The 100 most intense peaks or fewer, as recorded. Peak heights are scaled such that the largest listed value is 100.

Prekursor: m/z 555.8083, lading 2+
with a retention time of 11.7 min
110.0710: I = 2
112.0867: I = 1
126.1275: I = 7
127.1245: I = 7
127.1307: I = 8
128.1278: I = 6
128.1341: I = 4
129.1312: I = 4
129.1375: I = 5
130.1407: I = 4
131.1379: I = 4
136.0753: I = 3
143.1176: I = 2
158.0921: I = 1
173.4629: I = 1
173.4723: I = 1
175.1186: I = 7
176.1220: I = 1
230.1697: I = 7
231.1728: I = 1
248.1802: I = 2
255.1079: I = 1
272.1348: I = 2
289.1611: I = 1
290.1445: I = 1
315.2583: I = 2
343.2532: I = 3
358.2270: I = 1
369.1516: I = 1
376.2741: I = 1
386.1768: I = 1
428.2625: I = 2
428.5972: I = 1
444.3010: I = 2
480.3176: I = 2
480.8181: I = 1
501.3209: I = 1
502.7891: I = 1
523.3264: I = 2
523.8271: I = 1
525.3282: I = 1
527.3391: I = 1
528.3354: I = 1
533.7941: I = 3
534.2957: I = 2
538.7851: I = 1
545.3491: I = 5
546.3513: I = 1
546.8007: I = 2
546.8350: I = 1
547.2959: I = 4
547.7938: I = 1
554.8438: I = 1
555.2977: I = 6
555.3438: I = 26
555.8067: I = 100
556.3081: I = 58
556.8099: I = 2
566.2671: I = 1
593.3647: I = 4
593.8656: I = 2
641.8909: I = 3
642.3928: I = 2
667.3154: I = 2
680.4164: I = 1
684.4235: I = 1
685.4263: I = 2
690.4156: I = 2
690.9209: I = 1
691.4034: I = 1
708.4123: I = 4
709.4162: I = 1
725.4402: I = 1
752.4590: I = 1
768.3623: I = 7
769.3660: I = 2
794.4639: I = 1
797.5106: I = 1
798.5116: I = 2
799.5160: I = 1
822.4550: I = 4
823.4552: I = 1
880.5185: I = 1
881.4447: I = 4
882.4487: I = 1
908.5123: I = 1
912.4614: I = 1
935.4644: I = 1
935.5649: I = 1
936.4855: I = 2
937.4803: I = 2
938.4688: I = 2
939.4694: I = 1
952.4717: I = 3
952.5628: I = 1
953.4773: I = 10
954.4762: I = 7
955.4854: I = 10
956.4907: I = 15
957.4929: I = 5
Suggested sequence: [TMT6plex]-LTTYNNR
Certainty: firm
Mods: a TMT 6/10/11-plex tag on the N-terminus | Mass error: -1.0 ppm | Explained intensity: 65% | Bond coverage: 6 of 6 | Source protein: Uncharacterized protein (CTHT_0033440, G0S5S4) | Position in protein: 130-136 | Protein's organism: Chaetomium thermophilum
Fragment assignments: 112.09: imm R-NH3 | 126.13: reporter ion | 127.12: reporter ion | 127.13: reporter ion | 128.13: reporter ion | 128.13: reporter ion | 129.13: reporter ion | 129.14: reporter ion | 130.14: reporter ion | 131.14: reporter ion | 136.08: imm Y | 158.09: y1-NH3+ | 175.12: y1+ | 176.12: y1+ isotope | 230.17: whole tag | 231.17: whole tag isotope | 272.13: y2-NH3+ | 289.16: y2+ | 315.26: a1+ | 343.25: b1+ | 386.18: y3-NH3+ | 444.30: b2+ | 527.34: b3-H2O+ | 545.35: b3+ | 546.35: b3+ isotope | 546.80: prec-H2O++ | 547.30: prec-NH3++ | 547.79: prec-NH3++ isotope | 555.81: prec++ | 556.31: prec++ isotope | 556.81: prec++ 2nd isotope | 566.27: y4+ | 667.32: y5+ | 680.42: a4+ | 708.41: b4+ | 709.42: b4+ isotope | 768.36: y6+ | 769.37: y6+ isotope | 794.46: a5+ | 822.46: b5+ | 823.46: b5+ isotope

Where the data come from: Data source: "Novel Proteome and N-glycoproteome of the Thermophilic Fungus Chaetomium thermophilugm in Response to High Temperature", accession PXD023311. The sample material stems from Thermochaetoides thermophila. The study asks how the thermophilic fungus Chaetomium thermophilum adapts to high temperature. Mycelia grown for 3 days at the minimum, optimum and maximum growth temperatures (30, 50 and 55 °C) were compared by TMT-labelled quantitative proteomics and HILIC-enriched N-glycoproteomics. Mycelium ground in liquid nitrogen, phenol extraction, trypsin digestion, TMT-10plex labelling, high-pH reversed-phase fractionation; HILIC glycopeptide enrichment with PNGase F deglycosylation; nanoLC-MS/MS data-dependent acquisition on Orbitrap. The sample: strain: CGMCC 3.17990; material: mycelium; medium: CCM medium; time: 3 days growth; temperature: 30, 50 and 55 °C mixed in one TMT set; fraction: 4. Enzymatic digestion was performed using trypsin. MS instrument: Q Exactive Plus | fragmentation: HCD.